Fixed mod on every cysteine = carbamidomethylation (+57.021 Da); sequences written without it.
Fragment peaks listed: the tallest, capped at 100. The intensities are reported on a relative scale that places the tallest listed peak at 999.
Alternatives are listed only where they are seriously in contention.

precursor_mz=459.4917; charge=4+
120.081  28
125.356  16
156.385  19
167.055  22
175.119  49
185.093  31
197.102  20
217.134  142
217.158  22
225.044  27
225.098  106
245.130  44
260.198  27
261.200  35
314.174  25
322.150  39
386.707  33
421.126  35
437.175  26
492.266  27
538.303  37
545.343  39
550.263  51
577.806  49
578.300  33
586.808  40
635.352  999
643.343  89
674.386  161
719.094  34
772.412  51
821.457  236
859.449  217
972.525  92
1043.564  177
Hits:
1) DPSHLLEALSHPSYIR | 0.99
Modified residues: none
Theoretical neutral mass: 1833.9373 Da
Share of listed intensity explained: 70%
Neutral mass: 1833.938 Da
Assigned peaks:
175.119 y1
538.303 y4
635.352 y5
772.412 y6
386.707 y6++
859.449 y7
972.525 y8
1043.564 y9
586.808 y10++
643.343 y11++
437.175 b4
550.263 b5
577.806 y10-H2O++
578.300 y10-NH3++
185.093 a2
197.102 int SH-CO
225.098 int SH
314.174 int LEA
322.150 int PSH

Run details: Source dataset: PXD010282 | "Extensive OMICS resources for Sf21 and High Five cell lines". Organisms in this study: Spodoptera frugiperda and Trichoplusia ni. Sample conditions: strain: High Five; material: cells; extract: tryptic peptides, high pH reversed-phase prefractionated; method: MaxQuant Andromeda peak list, HCD FTMS. Digestion of the proteins employed trypsin. Multiply charged fragments may be listed at their singly charged m/z, since the data were charge-deconvoluted.